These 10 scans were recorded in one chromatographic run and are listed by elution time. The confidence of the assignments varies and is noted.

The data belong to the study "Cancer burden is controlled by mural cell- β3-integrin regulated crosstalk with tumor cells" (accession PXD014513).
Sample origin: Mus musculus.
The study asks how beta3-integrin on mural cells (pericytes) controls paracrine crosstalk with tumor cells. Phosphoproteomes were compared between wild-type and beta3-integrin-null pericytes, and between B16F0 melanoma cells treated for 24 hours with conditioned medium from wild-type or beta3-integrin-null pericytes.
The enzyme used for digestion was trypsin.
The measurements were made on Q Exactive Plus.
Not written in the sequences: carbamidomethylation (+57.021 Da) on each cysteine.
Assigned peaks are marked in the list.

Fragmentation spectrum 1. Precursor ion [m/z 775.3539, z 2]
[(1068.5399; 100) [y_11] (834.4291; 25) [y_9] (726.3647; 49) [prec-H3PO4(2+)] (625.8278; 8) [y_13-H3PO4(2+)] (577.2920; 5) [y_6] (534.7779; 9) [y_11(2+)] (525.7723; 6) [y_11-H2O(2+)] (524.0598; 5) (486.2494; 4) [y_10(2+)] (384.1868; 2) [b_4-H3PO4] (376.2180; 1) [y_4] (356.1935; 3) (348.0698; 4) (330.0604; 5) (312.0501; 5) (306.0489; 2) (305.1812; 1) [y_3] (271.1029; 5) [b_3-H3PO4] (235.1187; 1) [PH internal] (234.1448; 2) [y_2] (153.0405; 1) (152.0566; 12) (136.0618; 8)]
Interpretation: SNS(ph)LPHSAVSNAASK
Confidence in the match: 0.85
Next best: S(ph)NSLPHSAVSNAASK [0.15]
Modifications: phosphorylation on S3 | Error: -0.1 ppm | Intensity explained: 83% | Backbone bonds with an ion: 7 of 14

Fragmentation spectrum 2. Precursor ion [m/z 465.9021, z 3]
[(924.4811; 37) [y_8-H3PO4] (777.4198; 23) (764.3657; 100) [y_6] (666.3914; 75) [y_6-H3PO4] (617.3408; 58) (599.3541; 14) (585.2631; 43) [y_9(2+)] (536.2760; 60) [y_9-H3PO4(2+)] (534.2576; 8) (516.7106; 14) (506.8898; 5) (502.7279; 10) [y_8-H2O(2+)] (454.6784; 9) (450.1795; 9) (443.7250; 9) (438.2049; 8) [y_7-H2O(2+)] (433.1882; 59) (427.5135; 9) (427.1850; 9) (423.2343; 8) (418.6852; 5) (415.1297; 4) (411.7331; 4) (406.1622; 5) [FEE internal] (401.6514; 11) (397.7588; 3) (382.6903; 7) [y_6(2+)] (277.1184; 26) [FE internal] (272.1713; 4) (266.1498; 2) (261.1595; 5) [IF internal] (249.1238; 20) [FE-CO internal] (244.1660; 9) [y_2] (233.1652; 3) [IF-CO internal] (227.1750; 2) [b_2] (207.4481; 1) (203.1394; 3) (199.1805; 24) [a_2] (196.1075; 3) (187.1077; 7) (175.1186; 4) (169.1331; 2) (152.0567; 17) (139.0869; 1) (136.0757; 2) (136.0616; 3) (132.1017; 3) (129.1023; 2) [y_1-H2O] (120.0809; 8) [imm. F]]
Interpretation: LIFEEPKQS(ph)PK
Confidence in the match: 0.90
Modifications: phosphorylation on S9 | Error: -0.2 ppm | Intensity explained: 59% | Backbone bonds with an ion: 3 of 10

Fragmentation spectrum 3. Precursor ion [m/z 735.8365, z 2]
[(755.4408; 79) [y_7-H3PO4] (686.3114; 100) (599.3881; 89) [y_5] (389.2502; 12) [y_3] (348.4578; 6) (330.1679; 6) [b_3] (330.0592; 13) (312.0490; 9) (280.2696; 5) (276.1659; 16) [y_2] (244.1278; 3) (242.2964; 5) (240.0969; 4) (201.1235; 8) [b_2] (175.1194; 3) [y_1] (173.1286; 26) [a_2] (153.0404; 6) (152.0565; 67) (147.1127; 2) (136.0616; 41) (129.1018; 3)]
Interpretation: SLEQCSS(ph)PLLTR
Confidence in the match: 0.75
Next best: SLEQCS(ph)SPLLTR [0.20]

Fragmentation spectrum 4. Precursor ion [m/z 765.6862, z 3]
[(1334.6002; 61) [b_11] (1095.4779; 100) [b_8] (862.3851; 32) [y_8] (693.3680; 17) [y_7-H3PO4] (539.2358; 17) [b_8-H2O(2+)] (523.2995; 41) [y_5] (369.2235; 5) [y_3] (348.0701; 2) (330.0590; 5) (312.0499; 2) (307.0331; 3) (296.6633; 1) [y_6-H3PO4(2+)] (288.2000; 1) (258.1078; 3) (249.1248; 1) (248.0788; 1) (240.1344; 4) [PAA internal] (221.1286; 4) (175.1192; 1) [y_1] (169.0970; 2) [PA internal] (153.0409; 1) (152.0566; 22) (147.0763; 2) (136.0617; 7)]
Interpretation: RYWEEETTPAAVATS(ph)PGPPR
Confidence in the match: 0.90
Modifications: phosphorylation on S15 | Error: -0.0 ppm | Intensity explained: 84% | Backbone bonds with an ion: 6 of 19

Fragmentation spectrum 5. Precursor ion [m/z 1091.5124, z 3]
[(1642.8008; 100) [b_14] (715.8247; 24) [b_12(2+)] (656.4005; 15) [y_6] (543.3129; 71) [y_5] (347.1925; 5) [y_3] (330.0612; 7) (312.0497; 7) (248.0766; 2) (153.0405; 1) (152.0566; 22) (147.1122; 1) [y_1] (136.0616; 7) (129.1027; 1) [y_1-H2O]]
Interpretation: TTEELDRVDQNELVSASES(ph)QTGFLPVAEK
Confidence in the match: 0.20
Next best: TTEELDRVDQNELVSAS(ph)ESQTGFLPVAEK [0.20]; TTEELDRVDQNELVS(ph)ASESQTGFLPVAEK [0.10]; TTEELDRVDQNELVSASESQT(ph)GFLPVAEK [0.10]; another sequence or form [0.40]

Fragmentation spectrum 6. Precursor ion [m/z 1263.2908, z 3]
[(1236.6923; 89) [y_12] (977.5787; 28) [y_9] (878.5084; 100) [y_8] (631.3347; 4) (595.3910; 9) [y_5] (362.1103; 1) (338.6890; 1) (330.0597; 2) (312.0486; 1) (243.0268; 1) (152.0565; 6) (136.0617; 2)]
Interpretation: ETGGTYPPSPPPHSS(ph)PTPAATVAATVSTAVPGEPLLPR
Confidence in the match: 0.20
Next best: ETGGTYPPS(ph)PPPHSSPTPAATVAATVSTAVPGEPLLPR [0.15]; ETGGTYPPSPPPHSSPT(ph)PAATVAATVSTAVPGEPLLPR [0.10]; another sequence or form [0.55]

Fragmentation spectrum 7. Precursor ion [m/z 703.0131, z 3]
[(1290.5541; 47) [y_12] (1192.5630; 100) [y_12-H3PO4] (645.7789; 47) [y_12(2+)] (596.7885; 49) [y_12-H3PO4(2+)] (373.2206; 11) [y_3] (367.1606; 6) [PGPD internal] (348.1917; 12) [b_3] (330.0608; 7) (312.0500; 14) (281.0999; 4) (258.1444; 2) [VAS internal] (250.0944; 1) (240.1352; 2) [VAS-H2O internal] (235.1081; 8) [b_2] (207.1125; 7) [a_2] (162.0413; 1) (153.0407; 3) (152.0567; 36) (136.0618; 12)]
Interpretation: SFLVASVLPGPDGNVNS(ph)PTR
Confidence in the match: 0.60
Next best: another sequence or form [0.40]

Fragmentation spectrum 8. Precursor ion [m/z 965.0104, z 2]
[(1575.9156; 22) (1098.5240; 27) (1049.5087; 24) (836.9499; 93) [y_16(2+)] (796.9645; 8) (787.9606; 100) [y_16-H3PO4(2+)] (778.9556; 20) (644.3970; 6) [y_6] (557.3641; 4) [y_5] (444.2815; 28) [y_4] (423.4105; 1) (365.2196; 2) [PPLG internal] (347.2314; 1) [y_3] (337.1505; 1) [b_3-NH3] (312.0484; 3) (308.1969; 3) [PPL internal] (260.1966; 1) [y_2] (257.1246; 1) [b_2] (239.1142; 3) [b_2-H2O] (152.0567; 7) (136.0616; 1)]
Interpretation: QQPPLGPSSS(ph)LLSLPSLK
Confidence in the match: 0.35
Next best: QQPPLGPSS(ph)SLLSLPSLK [0.30]; QQPPLGPS(ph)SSLLSLPSLK [0.20]

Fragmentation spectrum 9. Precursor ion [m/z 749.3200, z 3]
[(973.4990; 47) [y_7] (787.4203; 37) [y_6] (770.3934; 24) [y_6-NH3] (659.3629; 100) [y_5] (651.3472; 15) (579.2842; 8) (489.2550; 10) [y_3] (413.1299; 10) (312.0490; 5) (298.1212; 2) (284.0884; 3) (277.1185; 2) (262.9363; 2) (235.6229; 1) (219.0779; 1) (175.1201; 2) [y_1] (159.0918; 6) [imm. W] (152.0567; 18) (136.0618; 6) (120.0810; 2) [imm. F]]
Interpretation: ASDS(ph)NTHEGFFWQGLWQR
Confidence in the match: 0.35
Next best: AS(ph)DSNTHEGFFWQGLWQR [0.35]; ASDSNT(ph)HEGFFWQGLWQR [0.20]

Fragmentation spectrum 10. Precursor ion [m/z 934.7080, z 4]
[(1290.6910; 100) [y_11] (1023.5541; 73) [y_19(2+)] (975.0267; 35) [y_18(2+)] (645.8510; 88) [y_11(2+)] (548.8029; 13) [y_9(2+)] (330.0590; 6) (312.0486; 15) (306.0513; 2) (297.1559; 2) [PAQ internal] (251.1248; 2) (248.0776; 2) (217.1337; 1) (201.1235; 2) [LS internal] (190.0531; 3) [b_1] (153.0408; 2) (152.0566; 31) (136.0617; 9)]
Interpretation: (ac)-M(ox)LSGS(ph)PGQTPPAPFPSPPPPAPAQPPPPFPQFHVK
Confidence in the match: 0.25
Next best: (ac)-M(ox)LSGSPGQTPPAPFPS(ph)PPPPAPAQPPPPFPQFHVK [0.15]; (ac)-M(ox)LSGSPGQT(ph)PPAPFPSPPPPAPAQPPPPFPQFHVK [0.10]; (ac)-M(ox)LS(ph)GSPGQTPPAPFPSPPPPAPAQPPPPFPQFHVK [0.05]; another sequence or form [0.45]